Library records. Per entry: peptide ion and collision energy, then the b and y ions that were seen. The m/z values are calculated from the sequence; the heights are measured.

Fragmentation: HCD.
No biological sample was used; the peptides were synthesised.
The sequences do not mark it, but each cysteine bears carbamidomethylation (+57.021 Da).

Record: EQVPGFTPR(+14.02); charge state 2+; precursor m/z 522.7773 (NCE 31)
(688.3777;10000) [y_6]; (258.1085;3701) [b_2]; (344.6925;3501) [y_6(2+)]
(591.3250;1000) [y_5]; (787.4461;900) [y_7]; (357.1768;500) [b_3]
(387.2350;400) [y_3]; (534.3035;300) [y_4]; (286.1874;200) [y_2]
(394.2267;200) [y_7(2+)]

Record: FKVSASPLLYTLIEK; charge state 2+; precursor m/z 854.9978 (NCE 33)
(276.1707;10000) [b_2]; (375.2391;7300) [b_3]; (1334.7566;6401) [y_12]
(1089.6554;6099) [y_9]; (1433.8402;5200) [b_13]; (1176.6875;3999) [y_10]
(603.3712;2900) [y_5]; (766.4345;2500) [y_6]; (1247.7246;2200) [y_11]
(502.3235;2000) [y_4]; (620.3402;2000) [b_6]; (389.2395;1899) [y_3]
(147.1128;1500) [y_1]; (533.3082;1500) [b_5]; (462.2711;1300) [b_4]
(781.4636;1300) [y_14(2+)]; (879.5186;1300) [y_7]; (943.5612;1300) [b_9]
(830.4771;700) [b_8]; (992.6027;600) [y_8]; (1207.6721;500) [b_11]
(1320.7562;500) [b_12]; (545.3314;400) [y_9(2+)]; (1106.6245;400) [b_10]
(472.2842;200) [b_9(2+)]

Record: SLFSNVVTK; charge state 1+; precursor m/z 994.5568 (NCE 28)
(648.3351;10000) [b_6]; (347.2289;3201) [y_3]; (549.2667;2600) [b_5]
(647.3723;2600) [y_6]; (747.4036;2400) [b_7]; (446.2973;2200) [y_4]
(794.4407;2100) [y_7]; (560.3402;1700) [y_5]; (348.1918;1500) [b_3]
(248.1605;1000) [y_2]; (848.4512;1000) [b_8]; (201.1234;800) [b_2]
(435.2238;800) [b_4]; (147.1128;300) [y_1]; (907.5247;200) [y_8]

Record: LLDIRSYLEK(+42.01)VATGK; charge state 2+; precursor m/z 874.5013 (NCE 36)
(204.1343;10000) [y_2]; (1103.6095;10000) [b_9]; (305.1819;9800) [y_3]
(1273.7151;7998) [b_10]; (376.2191;7402) [y_4]; (703.9037;4399) [y_12(2+)]
(147.1128;4099) [y_1]; (974.5670;2600) [b_8]; (1443.8206;2600) [b_12]
(1372.7834;2300) [b_11]; (342.2024;2000) [b_3]; (861.4828;2000) [b_7]
(475.2875;1899) [y_5]; (637.3611;1801) [b_10(2+)]; (227.1754;1100) [b_2]
(611.3875;1100) [b_5]; (645.3930;1000) [y_6]; (1544.8683;800) [b_13]
(698.4196;300) [b_6]; (761.4172;300) [y_13(2+)]; (774.4356;300) [y_7]
(1521.8271;300) [y_13]; (1601.8898;300) [b_14]; (1137.6150;200) [y_10]
(1293.7162;200) [y_11]

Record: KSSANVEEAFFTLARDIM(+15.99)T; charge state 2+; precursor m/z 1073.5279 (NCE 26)
(1013.9988;10000) [b_18(2+)]; (940.4811;6191) [b_17(2+)]; (883.9390;5239) [b_16(2+)]
(587.3148;4761) [b_6]; (1083.5503;4285) [y_9]; (936.4819;3809) [y_8]
(845.4000;3333) [b_8]; (916.4371;3333) [b_9]; (1230.6188;3333) [y_10]
(716.3574;2856) [b_7]; (722.3502;2856) [y_6]; (1063.5055;2380) [b_10]
(1301.6559;2380) [y_11]; (267.1009;1904) [y_2]; (651.3130;1904) [y_5]
(835.4342;1904) [y_7]; (1210.5739;1904) [b_11]; (374.2034;1428) [b_4]
(826.4255;1428) [b_15(2+)]; (1009.4804;1428) [y_18(2+)]; (1430.6985;1428) [y_12]
(380.1850;952) [y_3]; (488.2463;952) [b_5]; (216.1343;476) [b_2]
(1559.7410;476) [y_13]

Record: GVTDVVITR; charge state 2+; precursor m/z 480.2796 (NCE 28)
(488.3191;10000) [y_4]; (803.4622;7402) [y_7]; (389.2507;5098) [y_3]
(587.3875;5098) [y_5]; (157.0972;4500) [b_2]; (702.4145;3899) [y_6]
(373.1718;1700) [b_4]; (276.1666;1600) [y_2]; (258.1448;1400) [b_3]
(402.2347;1100) [y_7(2+)]; (472.2402;1100) [b_5]; (175.1190;800) [y_1]
(294.1974;400) [y_5(2+)]; (785.4404;300) [b_8]; (571.3086;200) [b_6]

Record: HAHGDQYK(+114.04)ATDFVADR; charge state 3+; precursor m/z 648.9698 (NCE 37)
(894.4316;10000) [y_8]; (607.3198;6899) [y_5]; (175.1190;6299) [y_1]
(823.3945;6299) [y_7]; (209.1033;4299) [b_2]; (722.3468;3401) [y_6]
(809.3325;3201) [b_7]; (518.2106;3000) [b_5]; (646.2692;3000) [b_6]
(361.1830;2100) [y_3]; (460.2514;2100) [y_4]; (1136.5695;1200) [y_9]
(323.6382;1100) [b_6(2+)]; (290.1459;900) [y_2]; (259.6089;700) [b_5(2+)]
(346.1622;700) [b_3]

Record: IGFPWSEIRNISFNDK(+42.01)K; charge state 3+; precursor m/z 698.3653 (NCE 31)
(888.4574;10000) [y_14(2+)]; (746.8914;4900) [y_12(2+)]; (839.9310;3799) [y_13(2+)]
(317.2183;3201) [y_2]; (990.5023;2600) [y_16(2+)]; (780.3887;1500) [y_6]
(638.8541;1000) [y_10(2+)]; (171.1128;900) [b_2]; (546.2882;800) [y_4]
(703.3754;800) [y_11(2+)]; (147.1128;700) [y_1]; (432.2453;700) [y_3]
(318.1812;600) [b_3]; (693.3566;600) [y_5]; (961.9916;300) [y_15(2+)]
(831.4254;200) [b_14(2+)]; (1492.7754;200) [y_12]

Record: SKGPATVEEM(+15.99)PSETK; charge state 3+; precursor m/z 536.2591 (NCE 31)
(561.2878;10000) [y_5]; (542.2933;2800) [b_6]; (641.3617;1899) [b_7]
(837.3658;1801) [y_7]; (708.3232;1700) [y_6]; (966.4084;1700) [y_8]
(248.1605;1600) [y_2]; (281.1476;1400) [y_5(2+)]; (899.4469;1200) [b_9]
(216.1343;1100) [b_2]; (770.4043;1100) [b_8]; (441.2456;800) [b_5]
(464.2351;800) [y_4]; (354.6653;600) [y_6(2+)]; (147.1128;400) [y_1]
(377.2031;400) [y_3]; (385.7058;300) [b_8(2+)]; (450.2271;300) [b_9(2+)]
(1065.4769;300) [y_9]; (271.6503;200) [b_6(2+)]; (321.1845;200) [b_7(2+)]
(1046.4823;200) [b_10]; (273.1557;100) [b_3]; (419.1866;100) [y_7(2+)]
(483.7079;100) [y_8(2+)]; (523.7448;100) [b_10(2+)]; (533.2421;100) [y_9(2+)]

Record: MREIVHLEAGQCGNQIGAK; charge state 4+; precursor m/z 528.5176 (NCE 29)
(568.7977;10000) [b_10(2+)]; (632.8270;8999) [b_11(2+)]; (504.7684;5601) [b_8(2+)]
(687.3784;5000) [y_7]; (275.1714;4700) [y_3]; (540.2869;4600) [b_9(2+)]
(630.3569;2800) [y_6]; (388.2554;2300) [y_4]; (575.2716;2200) [b_15(3+)]
(847.4091;2100) [y_8]; (147.1128;1899) [y_1]; (383.7051;1400) [b_6(2+)]
(741.3530;800) [b_13(2+)]; (440.2471;700) [b_7(2+)]; (629.3439;700) [b_5]
(712.8423;700) [b_12(2+)]; (766.4028;700) [b_6]; (862.4038;600) [b_15(2+)]
(218.1499;500) [y_2]; (424.2082;500) [y_8(2+)]; (516.3140;500) [y_5]
(741.8596;500) [y_14(2+)]; (475.5640;400) [b_12(3+)]